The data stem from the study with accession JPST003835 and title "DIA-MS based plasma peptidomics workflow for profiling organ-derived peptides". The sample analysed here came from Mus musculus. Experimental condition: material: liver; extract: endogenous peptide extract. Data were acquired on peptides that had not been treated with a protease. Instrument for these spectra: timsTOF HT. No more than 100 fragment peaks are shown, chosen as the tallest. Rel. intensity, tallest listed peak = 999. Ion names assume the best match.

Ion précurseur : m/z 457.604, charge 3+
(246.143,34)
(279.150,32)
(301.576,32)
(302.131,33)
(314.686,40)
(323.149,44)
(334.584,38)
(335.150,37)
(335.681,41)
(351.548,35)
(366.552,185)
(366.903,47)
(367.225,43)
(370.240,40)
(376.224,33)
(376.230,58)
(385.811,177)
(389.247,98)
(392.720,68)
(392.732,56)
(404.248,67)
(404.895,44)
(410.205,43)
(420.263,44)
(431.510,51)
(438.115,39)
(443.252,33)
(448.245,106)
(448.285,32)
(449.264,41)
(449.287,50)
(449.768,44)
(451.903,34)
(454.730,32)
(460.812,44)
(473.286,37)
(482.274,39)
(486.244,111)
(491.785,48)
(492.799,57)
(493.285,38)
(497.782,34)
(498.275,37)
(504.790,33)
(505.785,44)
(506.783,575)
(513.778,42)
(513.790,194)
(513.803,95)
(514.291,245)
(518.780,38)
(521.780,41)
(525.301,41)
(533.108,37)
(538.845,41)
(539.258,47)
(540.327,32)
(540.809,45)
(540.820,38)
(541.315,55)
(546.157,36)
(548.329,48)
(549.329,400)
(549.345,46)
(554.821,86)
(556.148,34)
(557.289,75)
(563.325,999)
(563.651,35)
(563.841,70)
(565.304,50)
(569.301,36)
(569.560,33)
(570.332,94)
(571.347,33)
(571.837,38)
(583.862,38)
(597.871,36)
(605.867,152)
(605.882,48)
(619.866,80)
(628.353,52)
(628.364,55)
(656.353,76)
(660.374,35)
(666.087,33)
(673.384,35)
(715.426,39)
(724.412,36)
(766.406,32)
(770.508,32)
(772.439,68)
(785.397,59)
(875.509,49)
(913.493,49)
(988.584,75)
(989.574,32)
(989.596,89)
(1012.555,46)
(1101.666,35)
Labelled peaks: y2 246.143, b5^2+ 279.150, b7^2+ 392.732, b8-H2O^2+ 448.245, b4 486.244, b9-H2O^2+ 497.782, b9-NH3^2+ 498.275, b9^2+ 506.783, b10-NH3^2+ 554.821, b5 557.289, b10^2+ 563.325, b11^2+ 619.866, b6 656.353, y6 715.426, b8 913.493, b9 1012.555
Call: HGYKAVKEVLLN (0.90)
Share of listed intensity explained: 33%
From protein: Cytochrome P450 2E1 (Cyp2e1, Q05421)
Protein's organism: Mus musculus
Residues the ladder does not order: H1-K4